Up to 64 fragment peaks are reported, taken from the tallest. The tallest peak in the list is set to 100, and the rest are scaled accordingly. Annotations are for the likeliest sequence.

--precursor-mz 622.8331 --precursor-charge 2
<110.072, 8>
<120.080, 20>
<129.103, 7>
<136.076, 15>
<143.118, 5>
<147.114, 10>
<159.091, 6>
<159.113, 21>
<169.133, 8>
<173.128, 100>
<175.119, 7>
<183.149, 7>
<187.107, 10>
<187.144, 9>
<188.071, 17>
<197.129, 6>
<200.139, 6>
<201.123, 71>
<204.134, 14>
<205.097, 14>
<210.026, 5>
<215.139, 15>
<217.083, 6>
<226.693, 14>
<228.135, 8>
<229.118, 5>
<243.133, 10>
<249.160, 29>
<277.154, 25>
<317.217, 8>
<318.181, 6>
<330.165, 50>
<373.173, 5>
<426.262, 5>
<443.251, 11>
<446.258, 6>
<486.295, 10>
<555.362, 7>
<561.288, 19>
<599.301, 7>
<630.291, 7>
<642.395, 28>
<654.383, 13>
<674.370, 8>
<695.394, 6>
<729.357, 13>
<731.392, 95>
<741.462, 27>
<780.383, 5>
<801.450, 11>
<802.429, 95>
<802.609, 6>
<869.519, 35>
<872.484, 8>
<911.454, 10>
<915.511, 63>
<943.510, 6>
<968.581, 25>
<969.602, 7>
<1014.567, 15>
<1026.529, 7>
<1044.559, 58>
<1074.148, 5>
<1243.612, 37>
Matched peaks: 147.114 (y1); 204.134 (y2); 317.217 (y3); 446.258 (y4); 561.288 (y5); 674.370 (y6); 731.392 (y7); 802.429 (y8); 915.511 (y9); 1044.559 (y10); 201.123 (b2); 330.165 (b3); 443.251 (b4); 129.103 (y1-H2O); 187.107 (y2-NH3); 173.128 (a2); 215.139 (internal-LE-CO); 229.118 (internal-LD); 243.133 (internal-LE)
First choice: SLELAGLDEIGK (confidence 90%)
Error: -11.5 ppm; Intensity explained: 54%; Cleavages seen: 10 of 11; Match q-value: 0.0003; Protein match: Renin receptor (ATP6AP2, O75787); Species: Homo sapiens; Measured neutral mass: 1243.652 Da; Order not fixed by the main ion series: S1-L2

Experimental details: The specimen is from Homo sapiens. Sample conditions: material: cell lysate immunoprecipitate; genotype: USP20-Flag overexpression; treatment: anti-Flag (USP20-Flag) pull-down. Digest: trypsin. Instrument for these spectra: Orbitrap Exploris 480. Multiply charged fragments may be listed at their singly charged m/z, since the data were charge-deconvoluted.